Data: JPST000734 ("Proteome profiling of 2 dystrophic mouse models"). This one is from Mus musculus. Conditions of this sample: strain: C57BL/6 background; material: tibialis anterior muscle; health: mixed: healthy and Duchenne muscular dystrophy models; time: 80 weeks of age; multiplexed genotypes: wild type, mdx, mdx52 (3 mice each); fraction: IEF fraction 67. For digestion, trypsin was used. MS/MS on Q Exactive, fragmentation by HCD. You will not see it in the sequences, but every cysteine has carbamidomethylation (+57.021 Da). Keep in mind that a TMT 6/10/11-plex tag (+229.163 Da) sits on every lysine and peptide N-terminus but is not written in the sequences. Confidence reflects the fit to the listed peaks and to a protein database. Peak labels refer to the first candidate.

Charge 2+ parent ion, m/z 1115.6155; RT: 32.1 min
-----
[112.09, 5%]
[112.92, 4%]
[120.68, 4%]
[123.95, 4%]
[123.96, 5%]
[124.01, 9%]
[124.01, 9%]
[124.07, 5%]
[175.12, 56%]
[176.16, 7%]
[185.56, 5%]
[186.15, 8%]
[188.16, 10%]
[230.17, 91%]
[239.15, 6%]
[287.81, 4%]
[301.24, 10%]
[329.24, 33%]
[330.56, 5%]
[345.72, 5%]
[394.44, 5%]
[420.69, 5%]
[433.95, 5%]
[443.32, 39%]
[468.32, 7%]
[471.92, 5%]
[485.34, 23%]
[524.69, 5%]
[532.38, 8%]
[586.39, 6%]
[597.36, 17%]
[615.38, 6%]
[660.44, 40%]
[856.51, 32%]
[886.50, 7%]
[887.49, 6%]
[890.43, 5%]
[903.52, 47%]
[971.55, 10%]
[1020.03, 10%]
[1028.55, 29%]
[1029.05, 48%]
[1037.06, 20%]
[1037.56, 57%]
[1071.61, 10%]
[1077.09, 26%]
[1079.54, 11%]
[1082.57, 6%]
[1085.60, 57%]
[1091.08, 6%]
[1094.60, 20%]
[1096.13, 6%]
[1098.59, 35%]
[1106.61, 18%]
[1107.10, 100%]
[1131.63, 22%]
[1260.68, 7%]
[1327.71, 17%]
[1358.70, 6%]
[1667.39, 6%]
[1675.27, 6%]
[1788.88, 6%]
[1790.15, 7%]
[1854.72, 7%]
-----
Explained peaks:
| m/z | ion |
|---|---|
| 175.12 | y1 +R |
| 532.38 | y2 +K |
| 660.44 | y3 +Q |
| 903.52 | y5 +NE |
| 1131.63 | y7 +VE |
| 1260.68 | y8 +E |
| 329.24 | b1 +V |
| 485.34 | b2 +R |
| 856.51 | b5 +ELE |
| 1327.71 | b9 |
| 1028.55 | b13^2+ |
| 886.50 | y5-NH3 |
| 468.32 | b2-NH3 |
| 597.36 | b3-NH3 |
| 1082.57 | b7-NH3 |
| 301.24 | a1 |
| 586.39 | a3 |
| 1106.61 | parent-H2O^2+ |
| 1107.10 | parent-NH3^2+ |
| 112.09 | imm. R-NH3 |
| 230.17 | tag ion |
| 1029.05 | b13^2+ 13C |
Call: VRELENEVENEQKR
Estimated probability: 0.99
Mods: only the fixed ones
Formula: C88[13C]8H162N26[15N]2O32
Backbone bonds with an ion: 9 of 13
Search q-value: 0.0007
Neutral mass: 2229.216 Da
Order not shown by the fragments: E3-E5, V8-E9, N10-E11